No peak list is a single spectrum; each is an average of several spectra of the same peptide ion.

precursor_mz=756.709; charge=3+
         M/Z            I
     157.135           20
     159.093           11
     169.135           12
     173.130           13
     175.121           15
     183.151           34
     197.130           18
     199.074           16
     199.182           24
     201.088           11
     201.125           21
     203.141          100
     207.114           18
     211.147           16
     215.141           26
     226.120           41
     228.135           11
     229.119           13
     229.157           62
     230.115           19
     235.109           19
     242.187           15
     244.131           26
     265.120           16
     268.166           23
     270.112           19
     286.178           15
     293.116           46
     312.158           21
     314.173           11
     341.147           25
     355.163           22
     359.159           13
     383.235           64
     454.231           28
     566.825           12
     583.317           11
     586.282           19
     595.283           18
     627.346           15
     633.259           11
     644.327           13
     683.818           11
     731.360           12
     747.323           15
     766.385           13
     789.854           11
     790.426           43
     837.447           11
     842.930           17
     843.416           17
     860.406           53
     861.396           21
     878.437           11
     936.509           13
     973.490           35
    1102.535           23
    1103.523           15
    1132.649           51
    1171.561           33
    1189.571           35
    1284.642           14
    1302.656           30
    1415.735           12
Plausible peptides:
1) IKASDESELESLLDATAYEAL (99%)
PTMs: none; Molecular formula: C98H158N22O39; Taxon: Escherichia coli
Interpreted peaks: 203.14 (y2+), 242.19 (b2+), 644.33 (b6+), 731.36 (b7+), 860.41 (b8+), 973.49 (b9+), 1102.54 (b10+), 1189.57 (b11+), 595.28 (b11++), 1302.66 (b12+), 1415.74 (b13+), 314.17 (y3-H2O+), 383.24 (b4-NH3+), 1171.56 (b11-H2O+), 586.28 (b11-H2O++), 1284.64 (b12-H2O+), 842.93 (b16-H2O++), 843.42 (b16-NH3++), 878.44 (b17-H2O++), 226.12 (internal ATA-H2O), 244.13 (internal ATA), 359.16 (internal DATA), 861.40 (b8+ isotope), 1103.52 (b10+ isotope)

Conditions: The sample was taken from Escherichia coli. Method used for fragmentation: HCD.